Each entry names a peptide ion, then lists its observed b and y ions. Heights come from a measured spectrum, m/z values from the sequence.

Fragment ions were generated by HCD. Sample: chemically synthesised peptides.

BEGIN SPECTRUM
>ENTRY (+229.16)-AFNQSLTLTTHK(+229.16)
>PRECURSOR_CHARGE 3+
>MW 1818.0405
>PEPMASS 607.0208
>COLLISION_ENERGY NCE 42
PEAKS
257.1710 (43) = y2++
301.2073 (34) = b1
307.6948 (11) = y3++
358.2186 (5) = y4++
376.2757 (100) = y1
448.2757 (36) = b2
513.3347 (50) = y2
562.3187 (38) = b3
614.3823 (26) = y3
690.3773 (32) = b4
715.4300 (21) = y4
777.4092 (37) = b5
828.5141 (6) = y5
890.4933 (9) = b6
929.5618 (5) = y6
991.5410 (7) = b7
END SPECTRUM

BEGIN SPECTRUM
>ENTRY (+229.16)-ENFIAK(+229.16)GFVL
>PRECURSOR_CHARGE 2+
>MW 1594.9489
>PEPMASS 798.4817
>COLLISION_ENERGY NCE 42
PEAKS
231.1703 (13) = y2
359.2128 (72) = b1
473.2557 (76) = b2
562.3575 (6) = y8++
581.3552 (29) = b6++
609.8660 (40) = b7++
620.3242 (100) = b3
683.4002 (32) = b8++
732.9344 (6) = b9++
733.4082 (64) = b4
792.5181 (23) = y5
804.4453 (42) = b5
863.5552 (25) = y6
976.6393 (9) = y7
1123.7076 (4) = y8
1218.7247 (1) = b7
1237.7506 (4) = y9
END SPECTRUM

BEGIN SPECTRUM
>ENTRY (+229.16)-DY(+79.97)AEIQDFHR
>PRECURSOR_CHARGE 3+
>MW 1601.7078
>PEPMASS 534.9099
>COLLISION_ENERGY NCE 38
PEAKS
156.5926 (5) = y2++
175.1190 (52) = y1
230.1268 (8) = y3++
287.6403 (2) = y4++
312.1779 (15) = y2
345.1971 (15) = b1
408.2116 (3) = y6++
459.2463 (36) = y3
574.2732 (45) = y4
588.2268 (41) = b2
659.2639 (64) = b3
702.3318 (47) = y5
788.3065 (100) = b4
815.4158 (8) = y6
901.3906 (12) = b5
1029.4492 (3) = b6
END SPECTRUM

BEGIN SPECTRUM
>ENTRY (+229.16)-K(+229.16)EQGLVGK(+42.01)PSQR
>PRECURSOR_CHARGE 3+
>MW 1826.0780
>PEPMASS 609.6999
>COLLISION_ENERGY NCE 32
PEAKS
175.1190 (28) = y1
294.2177 (6) = b1++
358.7390 (34) = b2++
407.2325 (3) = y7++
422.7683 (35) = b3++
451.2790 (28) = b4++
487.2623 (34) = y4
507.8210 (72) = b5++
557.3552 (67) = b6++
585.8660 (19) = b7++
587.4281 (4) = b1
670.9188 (100) = b8++
714.3893 (46) = y6
762.9611 (9) = b10++
813.4577 (28) = y7
926.5418 (5) = y8
983.5632 (14) = y9
1014.6348 (6) = b5
1111.6218 (9) = y10
1240.6644 (5) = y11
END SPECTRUM

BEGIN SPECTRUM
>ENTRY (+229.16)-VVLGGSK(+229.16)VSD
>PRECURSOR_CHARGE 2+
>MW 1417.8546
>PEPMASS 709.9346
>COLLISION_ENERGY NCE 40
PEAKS
221.0768 (2) = y2
329.2386 (100) = b1
428.3070 (71) = b2
541.3911 (31) = b3
550.3656 (26) = b7++
598.4125 (11) = b4
599.8998 (12) = b8++
643.4158 (10) = b9++
655.4340 (10) = b5
677.4031 (9) = y4
742.4661 (10) = b6
764.4351 (8) = y5
821.4566 (13) = y6
878.4781 (40) = y7
991.5621 (29) = y8
1090.6306 (28) = y9
END SPECTRUM

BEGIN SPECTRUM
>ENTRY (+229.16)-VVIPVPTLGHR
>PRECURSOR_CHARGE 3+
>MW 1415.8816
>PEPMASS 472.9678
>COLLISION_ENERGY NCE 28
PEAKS
175.1190 (4) = y1
312.1779 (1) = y2
329.2386 (3) = b1
340.6956 (74) = y6++
369.1993 (10) = y3
428.3070 (17) = b2
438.7561 (1) = y8++
482.2834 (11) = y4
541.3911 (100) = b3
583.3311 (11) = y5
638.4438 (2) = b4
680.3839 (61) = y6
737.5123 (20) = b5
779.4523 (1) = y7
876.5050 (1) = y8
END SPECTRUM

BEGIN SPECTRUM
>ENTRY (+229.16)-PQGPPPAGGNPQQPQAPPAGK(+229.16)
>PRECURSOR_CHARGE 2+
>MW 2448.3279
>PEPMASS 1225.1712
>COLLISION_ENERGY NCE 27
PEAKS
376.2757 (5) = y1
433.2972 (10) = y2
455.2816 (8) = b2
504.3343 (1) = y3
512.3030 (12) = b3
601.3871 (4) = y4
609.3558 (5) = b4
698.4398 (100) = y5
706.4086 (1) = b5
769.4769 (12) = y6
874.4984 (5) = b7
920.9970 (1) = y17++
931.5199 (2) = b8
969.5234 (6) = y18++
988.5413 (3) = b9
994.5883 (41) = y8
998.0341 (4) = y19++
1102.5842 (18) = b10
1122.6469 (3) = y9
1327.6956 (4) = b12
1347.7582 (7) = y11
1455.7542 (16) = b13
1575.8441 (1) = y14
1680.8655 (1) = b15
1751.9026 (9) = b16
END SPECTRUM

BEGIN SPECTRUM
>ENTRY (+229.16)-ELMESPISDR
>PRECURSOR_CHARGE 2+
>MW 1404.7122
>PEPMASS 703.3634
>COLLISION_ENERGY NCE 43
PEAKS
175.1190 (100) = y1
290.1459 (7) = y2
359.2128 (85) = b1
377.1779 (8) = y3
472.2969 (67) = b2
490.2620 (1) = y4
587.3148 (13) = y5
603.3373 (46) = b3
674.3468 (15) = y6
732.3799 (45) = b4
803.3893 (3) = y7
819.4120 (24) = b5
934.4299 (3) = y8
1047.5139 (6) = y9
1231.6078 (2) = b9
END SPECTRUM

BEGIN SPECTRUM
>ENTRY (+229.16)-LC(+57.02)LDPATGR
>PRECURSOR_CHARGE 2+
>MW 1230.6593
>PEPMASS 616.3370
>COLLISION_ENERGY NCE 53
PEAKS
175.1190 (61) = y1
232.1404 (17) = y2
333.1881 (11) = y3
343.2543 (51) = b1
404.2252 (7) = y4
501.2780 (100) = y5
503.2849 (55) = b2
616.3690 (7) = b3
731.3959 (31) = b4
END SPECTRUM

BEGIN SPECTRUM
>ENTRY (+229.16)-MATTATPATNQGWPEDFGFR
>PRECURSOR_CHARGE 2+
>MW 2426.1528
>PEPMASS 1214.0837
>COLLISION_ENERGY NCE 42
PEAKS
175.1190 (28) = y1
322.1874 (4) = y2
361.2107 (65) = b1
379.2088 (9) = y3
432.2478 (46) = b2
526.2772 (100) = y4
533.2955 (33) = b3
634.3431 (35) = b4
641.3042 (11) = y5
705.3802 (24) = b5
806.4280 (16) = b6
867.3995 (12) = y7
1053.4789 (2) = y8
1110.5004 (3) = y9
1352.6018 (1) = y11
1621.7394 (1) = y14
END SPECTRUM

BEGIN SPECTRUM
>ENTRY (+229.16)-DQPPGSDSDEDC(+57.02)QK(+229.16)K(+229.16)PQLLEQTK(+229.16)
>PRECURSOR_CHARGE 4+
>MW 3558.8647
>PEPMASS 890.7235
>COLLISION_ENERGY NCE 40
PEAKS
345.1971 (88) = b1
376.2757 (46) = y1
473.2557 (100) = b2
477.3234 (27) = y2
570.3085 (27) = b3
605.3820 (35) = y3
724.3827 (5) = b5
730.1078 (23) = y12+++
734.4246 (42) = y4
768.4502 (5) = y13+++
771.9846 (8) = y9++
792.3966 (15) = b15+++
811.4644 (13) = y14+++
847.5087 (27) = y5
867.4337 (23) = b17+++
878.8174 (7) = y16+++
905.1284 (9) = b18+++
926.4417 (23) = b7
942.8231 (8) = b19+++
960.5927 (15) = y6
965.1776 (7) = y19+++
997.5284 (11) = y20+++
1009.4623 (10) = b14++
1029.8794 (14) = y21+++
1128.5006 (17) = b9
1185.7041 (62) = y8
1372.5702 (16) = b11
END SPECTRUM